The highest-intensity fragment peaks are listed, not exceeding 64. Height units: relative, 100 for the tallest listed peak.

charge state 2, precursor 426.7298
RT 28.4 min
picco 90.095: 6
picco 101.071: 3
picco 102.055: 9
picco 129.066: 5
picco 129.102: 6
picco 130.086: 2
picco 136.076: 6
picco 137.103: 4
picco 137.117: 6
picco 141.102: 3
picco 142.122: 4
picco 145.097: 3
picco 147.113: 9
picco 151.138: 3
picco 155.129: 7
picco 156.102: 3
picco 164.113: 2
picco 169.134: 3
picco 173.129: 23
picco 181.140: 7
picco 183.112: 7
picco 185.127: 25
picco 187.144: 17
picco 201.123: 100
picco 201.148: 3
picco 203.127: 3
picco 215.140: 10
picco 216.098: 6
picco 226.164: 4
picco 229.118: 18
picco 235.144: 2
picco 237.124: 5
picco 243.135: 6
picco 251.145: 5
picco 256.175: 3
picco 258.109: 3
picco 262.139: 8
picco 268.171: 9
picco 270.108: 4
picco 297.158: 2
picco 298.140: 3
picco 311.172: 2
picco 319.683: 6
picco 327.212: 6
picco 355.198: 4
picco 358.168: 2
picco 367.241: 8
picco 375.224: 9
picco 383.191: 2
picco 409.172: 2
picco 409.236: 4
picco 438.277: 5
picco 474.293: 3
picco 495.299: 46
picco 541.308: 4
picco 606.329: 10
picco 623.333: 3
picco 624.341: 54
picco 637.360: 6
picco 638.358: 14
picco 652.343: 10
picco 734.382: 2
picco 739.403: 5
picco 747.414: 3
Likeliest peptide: TNYVIDK
Assignment confidence: 90%
Not ruled out: none found
PTMs: none | Chemical formula: C38H61N9O13 | Calculated mass: 851.4389 Da | Share of listed intensity explained: 10% | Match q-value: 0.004 | Protein: Protein O-mannosyl-transferase TMEM260 (TMEM260, Q9NX78) | Location: 415-421 | Stretches of unproven order: T1-N2
Fragment assignments: 129.102: y1-H2O | 130.086: y1-NH3 | 136.076: immonium Y | 147.113: y1 | 216.098: b2 | 262.139: y2 | 375.224: y3 | 474.293: y4 | 637.360: y5

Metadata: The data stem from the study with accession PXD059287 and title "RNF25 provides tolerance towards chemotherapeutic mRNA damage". Organism of origin: Homo sapiens. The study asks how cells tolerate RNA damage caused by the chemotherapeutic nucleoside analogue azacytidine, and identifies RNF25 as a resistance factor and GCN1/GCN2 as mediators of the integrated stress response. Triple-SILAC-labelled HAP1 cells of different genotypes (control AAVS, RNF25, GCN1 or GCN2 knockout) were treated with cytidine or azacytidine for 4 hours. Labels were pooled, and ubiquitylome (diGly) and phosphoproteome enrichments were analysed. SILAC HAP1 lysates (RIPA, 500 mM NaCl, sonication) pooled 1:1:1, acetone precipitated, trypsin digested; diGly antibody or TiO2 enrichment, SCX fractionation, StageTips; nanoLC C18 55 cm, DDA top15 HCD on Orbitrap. Conditions of this sample: strain: HAP1; material: cells; dose: 5 µM; time: 4 hours; extract: diGly (ubiquitin remnant) peptide enrichment. Protein cleavage by trypsin. Instrument: Q Exactive Plus, HCD.